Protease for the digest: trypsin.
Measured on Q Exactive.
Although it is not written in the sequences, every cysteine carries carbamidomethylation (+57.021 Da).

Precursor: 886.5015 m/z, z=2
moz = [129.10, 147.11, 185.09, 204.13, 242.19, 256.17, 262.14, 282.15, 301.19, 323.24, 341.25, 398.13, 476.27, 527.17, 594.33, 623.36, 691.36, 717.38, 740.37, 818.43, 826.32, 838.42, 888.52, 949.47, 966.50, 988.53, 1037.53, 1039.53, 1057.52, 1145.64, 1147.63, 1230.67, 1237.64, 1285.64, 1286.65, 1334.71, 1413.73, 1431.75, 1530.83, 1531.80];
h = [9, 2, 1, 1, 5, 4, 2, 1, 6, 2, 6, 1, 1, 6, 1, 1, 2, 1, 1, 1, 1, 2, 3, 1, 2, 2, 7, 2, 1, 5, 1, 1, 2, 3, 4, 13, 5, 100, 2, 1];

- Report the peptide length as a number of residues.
  It contains 16 residues.

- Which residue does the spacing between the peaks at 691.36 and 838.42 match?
  The spacing comes out at 147.06. That corresponds to phenylalanine (F), residue mass 147.07.

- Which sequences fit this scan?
  LKVPPSIAQFSQTLDK - 0.99

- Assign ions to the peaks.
  1431.75: y13; 1334.71: y12; 129.10: y1-H2O; 1037.53: y9; 341.25: b3; 242.19: b2; 1413.73: y13-H2O; 691.36: y6; 966.50: y8; 147.11: y1; 262.14: y2; 323.24: b3-H2O; 1530.83: y14; 838.42: y7; 1237.64: y11; 476.27: y4; 282.15: internal-PPS; 949.47: y8-NH3; 185.09: internal-PS

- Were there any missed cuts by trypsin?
  1, after K2.

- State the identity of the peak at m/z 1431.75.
  The peak at m/z 1431.75 is assigned to y13, which represents the last 13 residues (PPSIAQFSQTLDK), charge 1+.

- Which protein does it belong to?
  Large ribosomal subunit protein eL8B (RPL8B, Q5ANA1), residues 70 to 85 (not unique: other genes encoding it, 1).

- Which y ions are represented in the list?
  y1, y2, y4, y6, y7, y8, y9, y11, y12, y13 and y14.